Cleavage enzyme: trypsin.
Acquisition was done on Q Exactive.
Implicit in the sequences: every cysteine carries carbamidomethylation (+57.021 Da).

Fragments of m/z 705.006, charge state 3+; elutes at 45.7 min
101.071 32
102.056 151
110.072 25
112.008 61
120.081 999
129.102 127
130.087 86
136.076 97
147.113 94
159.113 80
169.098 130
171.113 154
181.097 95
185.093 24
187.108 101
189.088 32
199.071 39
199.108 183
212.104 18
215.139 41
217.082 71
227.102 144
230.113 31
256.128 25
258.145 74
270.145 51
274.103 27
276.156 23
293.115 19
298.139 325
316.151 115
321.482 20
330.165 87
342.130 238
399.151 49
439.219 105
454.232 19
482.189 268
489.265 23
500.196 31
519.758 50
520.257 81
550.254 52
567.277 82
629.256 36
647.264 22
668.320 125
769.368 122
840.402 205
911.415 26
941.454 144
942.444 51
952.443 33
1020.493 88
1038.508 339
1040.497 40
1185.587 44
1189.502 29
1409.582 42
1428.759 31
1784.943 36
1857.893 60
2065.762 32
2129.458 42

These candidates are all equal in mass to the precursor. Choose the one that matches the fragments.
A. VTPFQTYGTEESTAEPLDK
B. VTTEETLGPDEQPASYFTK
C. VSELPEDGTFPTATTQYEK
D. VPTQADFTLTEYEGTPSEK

C, sequence VSELPEDGTFPTATTQYEK. For the b and y ions, the match counts are 1 for A, 1 for B, 13 for C and 2 for D.

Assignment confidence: secure, 99%
What each peak is:
Imm-F 120.081
y9 1038.508
b3-H2O 298.139
internal PED 342.130
y7 840.402
internal PT 199.108
internal PT-CO 171.113
Imm-E 102.056
internal PE 227.102
y8 941.454
b2-H2O 169.098
y1-H2O 129.102
y5 668.320
y6 769.368
b3 316.151
y3 439.219
b2 187.108
Imm-Y 136.076
internal PT-H2O 181.097
y1 147.113
y9-H2O 1020.493
internal SEL 330.165
y1-NH3 130.087
y4 567.277
a2 159.113
y2-H2O 258.145
internal SE 217.082
y4-NH3 550.254
internal PTA 270.145
y9(2+) 519.758
internal PEDG 399.151
y10 1185.587
internal SE-H2O 199.071
Imm-Q 101.071
internal SE-CO 189.088
internal TQ 230.113
internal PEDGT 500.196
internal DGT 274.103
y2 276.156
internal PEDGTF 647.264
internal YE 293.115
internal TQ-H2O 212.104